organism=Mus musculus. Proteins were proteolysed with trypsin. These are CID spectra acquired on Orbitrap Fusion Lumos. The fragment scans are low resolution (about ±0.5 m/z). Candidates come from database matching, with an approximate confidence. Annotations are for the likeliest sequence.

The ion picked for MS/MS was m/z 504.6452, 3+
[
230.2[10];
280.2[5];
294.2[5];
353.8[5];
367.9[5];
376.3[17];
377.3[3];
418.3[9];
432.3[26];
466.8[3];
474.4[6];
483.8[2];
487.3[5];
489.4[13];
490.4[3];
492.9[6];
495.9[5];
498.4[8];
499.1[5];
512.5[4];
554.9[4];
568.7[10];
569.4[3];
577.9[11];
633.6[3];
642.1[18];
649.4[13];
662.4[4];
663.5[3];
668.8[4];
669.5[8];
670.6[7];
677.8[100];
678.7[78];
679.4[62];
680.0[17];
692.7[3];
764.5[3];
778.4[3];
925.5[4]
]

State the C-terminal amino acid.
K, that is, lysine.

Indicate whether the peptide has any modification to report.
Yes, this peptide has a TMT 6/10/11-plex tag on the N-terminus, oxidation on M1, a TMT 6/10/11-plex tag on K2 and a TMT 6/10/11-plex tag on K7.

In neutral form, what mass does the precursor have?
1510.914 Da, calculated as (m/z − 1.00728) × 3.

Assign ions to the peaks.
367.9 is b2 2+, 376.3 is y1, 418.3 is b3 2+, 466.8 is b4 2+, 568.7 is b6 2+ or y6 2+, 677.8 is y4, 778.4 is y5

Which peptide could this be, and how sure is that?
(tmt)-M(ox)K(tmt)TPFGK(tmt)
ID confidence: 0.95
Alternatives: none in contention

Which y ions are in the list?
y1, y4 and y5.

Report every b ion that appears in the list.
b2, b3 and b4.